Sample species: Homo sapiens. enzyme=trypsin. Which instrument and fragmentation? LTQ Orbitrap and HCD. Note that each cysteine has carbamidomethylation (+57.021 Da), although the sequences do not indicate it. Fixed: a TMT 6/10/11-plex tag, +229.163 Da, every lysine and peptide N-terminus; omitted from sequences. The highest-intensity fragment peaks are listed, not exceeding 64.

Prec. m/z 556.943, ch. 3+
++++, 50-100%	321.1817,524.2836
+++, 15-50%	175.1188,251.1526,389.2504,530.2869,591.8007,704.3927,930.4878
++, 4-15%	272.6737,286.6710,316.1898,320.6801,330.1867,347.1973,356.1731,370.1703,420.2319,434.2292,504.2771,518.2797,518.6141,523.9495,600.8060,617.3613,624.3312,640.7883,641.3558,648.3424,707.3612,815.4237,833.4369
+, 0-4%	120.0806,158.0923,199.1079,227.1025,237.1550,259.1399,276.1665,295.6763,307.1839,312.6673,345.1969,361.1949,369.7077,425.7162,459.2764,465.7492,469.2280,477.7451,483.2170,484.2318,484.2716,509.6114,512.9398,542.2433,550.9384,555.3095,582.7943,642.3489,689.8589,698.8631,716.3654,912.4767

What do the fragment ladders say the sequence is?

The neutral mass of the precursor (m/z 556.943, 3+) is 1667.807 Da.

y series | from C-terminus | start H2O + H+ (19.018):
y1 175.1188: +156.1010 = R
y2 276.1665: +101.0477 = T
y3 389.2504: +113.0839 = L/I
y4 504.2771: +115.0267 = D
y5 617.3613: +113.0842 = L/I
y6 704.3927: +87.0314 = S
y7 833.4369: +129.0442 = E
y8 930.4878: +97.0509 = P
From the final y ion to the whole peptide (MH+): 738.33 = a gap, not read here

The steps fix <gap 738.33>PESLDLTR, where a mass stands for residues that they leave open. Read L as L or I.

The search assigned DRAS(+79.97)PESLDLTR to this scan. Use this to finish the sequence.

(+229.16)-DRAS(+79.97) weighs 738.326, for the gap of 738.33.
Peptide mass: 1667.808 Da (calculated).

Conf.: confident
Fragment assignments:
175.12 → y1
276.17 → y2
389.25 → y3
504.28 → y4
617.36 → y5
704.39 → y6
833.44 → y7
930.49 → y8
465.75 → y8++
345.20 → b1
251.15 → b2++
286.67 → b3++
370.17 → b4++
483.22 → b6++
640.79 → b9++
158.09 → y1-NH3
259.14 → y2-NH3
815.42 → y7-H2O
912.48 → y8-H2O
484.27 → b2-NH3
555.31 → b3-NH3
641.36 → b4-H3PO4
321.18 → b4-H3PO4++
369.71 → b5-H3PO4++
434.23 → b6-H3PO4++
477.75 → b7-H3PO4++
591.80 → b9-H3PO4++
648.34 → b10-H3PO4++
698.86 → b11-H3PO4++
524.28 → precursor-H3PO4+++
550.94 → precursor-H2O+++
199.11 → internal PE-CO
227.10 → internal PE
542.24 → internal PESLD